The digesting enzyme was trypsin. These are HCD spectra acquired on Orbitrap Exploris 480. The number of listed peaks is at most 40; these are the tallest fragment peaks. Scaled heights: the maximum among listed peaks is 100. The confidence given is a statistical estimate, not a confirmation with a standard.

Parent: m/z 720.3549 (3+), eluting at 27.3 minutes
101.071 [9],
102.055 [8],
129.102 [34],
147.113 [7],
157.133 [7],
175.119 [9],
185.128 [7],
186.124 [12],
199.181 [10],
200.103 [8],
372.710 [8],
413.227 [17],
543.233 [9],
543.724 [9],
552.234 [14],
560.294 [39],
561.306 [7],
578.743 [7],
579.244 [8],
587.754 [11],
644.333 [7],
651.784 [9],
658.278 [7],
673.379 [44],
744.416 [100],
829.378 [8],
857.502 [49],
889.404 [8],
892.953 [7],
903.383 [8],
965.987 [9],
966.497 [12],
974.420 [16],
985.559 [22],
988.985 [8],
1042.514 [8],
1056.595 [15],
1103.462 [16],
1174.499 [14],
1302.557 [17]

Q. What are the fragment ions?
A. 175.119 y1 +R, 413.227 y3 +TH, 560.294 y4 +F, 673.379 y5 +L, 744.416 y6 +A, 372.710 y6^2, 857.502 y7 +I, 985.559 y8 +Q, 1056.595 y9 +A, 186.124 b2 +GK, 658.278 b6, 903.383 b9 +SGT, 974.420 b10 +A, 1103.462 b11 +E, 552.234 b11^2, 1174.499 b12 +A, 587.754 b12^2, 1302.557 b13 +Q, 651.784 b13^2, 1042.514 y19-H2O^2, 543.233 b11-H2O^2, 543.724 b11-NH3^2, 578.743 b12-H2O^2, 579.244 b12-NH3^2, 157.133 int(IA-CO), 185.128 int(IA), 200.103 int(AQ), 101.071 Q immonium, 102.055 E immonium

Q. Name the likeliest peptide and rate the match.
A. GKNENDSGTAEAQIALFTHR [99%]

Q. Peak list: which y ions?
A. y1, y3, y4, y5, y6, y7, y8 and y9.